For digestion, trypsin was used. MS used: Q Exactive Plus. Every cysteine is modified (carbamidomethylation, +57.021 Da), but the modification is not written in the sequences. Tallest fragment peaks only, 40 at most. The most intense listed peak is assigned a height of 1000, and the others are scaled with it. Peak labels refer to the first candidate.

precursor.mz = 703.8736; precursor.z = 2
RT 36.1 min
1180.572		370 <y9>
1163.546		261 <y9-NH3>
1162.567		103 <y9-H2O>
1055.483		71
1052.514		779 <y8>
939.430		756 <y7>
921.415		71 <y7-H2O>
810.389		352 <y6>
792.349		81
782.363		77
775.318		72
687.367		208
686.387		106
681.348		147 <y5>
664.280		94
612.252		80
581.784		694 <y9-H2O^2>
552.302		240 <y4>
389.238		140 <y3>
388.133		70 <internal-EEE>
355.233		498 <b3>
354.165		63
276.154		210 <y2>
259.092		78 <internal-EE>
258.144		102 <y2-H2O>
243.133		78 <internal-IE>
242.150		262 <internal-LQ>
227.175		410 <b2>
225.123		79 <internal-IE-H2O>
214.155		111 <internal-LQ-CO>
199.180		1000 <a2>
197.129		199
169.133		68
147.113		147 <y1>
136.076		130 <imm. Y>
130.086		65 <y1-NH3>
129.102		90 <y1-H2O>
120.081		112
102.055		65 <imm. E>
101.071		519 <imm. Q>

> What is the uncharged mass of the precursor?
1405.733 Da [(m/z − 1.00728) × 2].

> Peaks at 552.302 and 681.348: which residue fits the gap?
The gap amounts to 129.046; the matching residue is glutamate (E) at residue mass 129.043.

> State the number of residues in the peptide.
The peptide has 11 residues.

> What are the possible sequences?
LLQIEEEYIEK - 99%

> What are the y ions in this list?
y1, y2, y3, y4, y5, y6, y7, y8 and y9.

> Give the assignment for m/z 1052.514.
Assignment for m/z 1052.514: y8, i.e. the last 8 residues (IEEEYIEK), charge 1+.

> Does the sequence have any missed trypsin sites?
None were missed.

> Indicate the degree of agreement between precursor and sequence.
From the calculated m/z, 703.8743, an error of -1.0 ppm follows.